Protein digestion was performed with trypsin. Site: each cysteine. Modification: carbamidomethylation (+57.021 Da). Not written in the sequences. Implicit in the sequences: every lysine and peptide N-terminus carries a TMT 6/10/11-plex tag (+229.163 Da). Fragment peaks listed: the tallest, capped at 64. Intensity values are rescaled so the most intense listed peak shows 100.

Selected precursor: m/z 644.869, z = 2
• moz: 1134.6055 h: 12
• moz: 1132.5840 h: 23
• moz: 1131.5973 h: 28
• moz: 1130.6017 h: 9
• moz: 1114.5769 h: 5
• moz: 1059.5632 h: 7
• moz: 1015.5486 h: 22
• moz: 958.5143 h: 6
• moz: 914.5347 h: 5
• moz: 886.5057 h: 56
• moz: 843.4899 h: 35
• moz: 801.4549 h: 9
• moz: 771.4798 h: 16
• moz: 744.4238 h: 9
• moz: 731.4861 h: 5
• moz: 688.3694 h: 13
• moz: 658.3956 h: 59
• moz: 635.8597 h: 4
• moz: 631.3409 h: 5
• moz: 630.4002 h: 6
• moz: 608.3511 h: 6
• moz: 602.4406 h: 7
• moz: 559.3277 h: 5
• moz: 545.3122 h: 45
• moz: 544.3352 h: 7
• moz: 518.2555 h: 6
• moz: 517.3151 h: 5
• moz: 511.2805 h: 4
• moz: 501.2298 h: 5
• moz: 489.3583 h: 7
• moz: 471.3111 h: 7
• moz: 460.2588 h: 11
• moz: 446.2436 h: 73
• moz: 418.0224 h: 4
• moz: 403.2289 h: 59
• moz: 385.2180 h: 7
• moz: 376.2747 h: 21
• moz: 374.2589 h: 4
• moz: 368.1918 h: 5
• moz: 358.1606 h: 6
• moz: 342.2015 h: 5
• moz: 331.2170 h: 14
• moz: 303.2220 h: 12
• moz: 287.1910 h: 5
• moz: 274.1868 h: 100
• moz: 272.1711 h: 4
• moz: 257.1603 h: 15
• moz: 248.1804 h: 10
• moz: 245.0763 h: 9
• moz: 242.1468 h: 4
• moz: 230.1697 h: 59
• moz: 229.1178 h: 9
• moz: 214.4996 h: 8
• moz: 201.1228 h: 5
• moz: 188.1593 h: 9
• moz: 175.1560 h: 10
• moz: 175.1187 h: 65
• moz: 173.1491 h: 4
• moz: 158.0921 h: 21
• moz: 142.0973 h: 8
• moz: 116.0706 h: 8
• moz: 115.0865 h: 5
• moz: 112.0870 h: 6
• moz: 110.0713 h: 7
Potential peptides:
1) TDVLIDEVR (0.99)
Modifications: only the fixed ones; Calculated monoisotopic mass: 1287.7237 Da; Intensity explained: 72%; Cleavages seen: 8 of 8; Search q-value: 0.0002
Assignments: 175.1187 y1, 274.1868 y2, 403.2289 y3, 518.2555 y4, 631.3409 y5, 744.4238 y6, 843.4899 y7, 958.5143 y8, 331.2170 b1, 446.2436 b2, 545.3122 b3, 658.3956 b4, 771.4798 b5, 886.5057 b6, 1015.5486 b7, 158.0921 y1-NH3, 257.1603 y2-NH3, 385.2180 y3-H2O, 501.2298 y4-NH3, 303.2220 a1, 517.3151 a3, 630.4002 a4, 635.8597 parent-H2O^2, 201.1228 internal-ID-CO, 229.1178 internal-ID, 245.0763 internal-DE, 342.2015 internal-LID, 358.1606 internal-IDE, 112.0870 immonium R-NH3, 230.1697 intact tag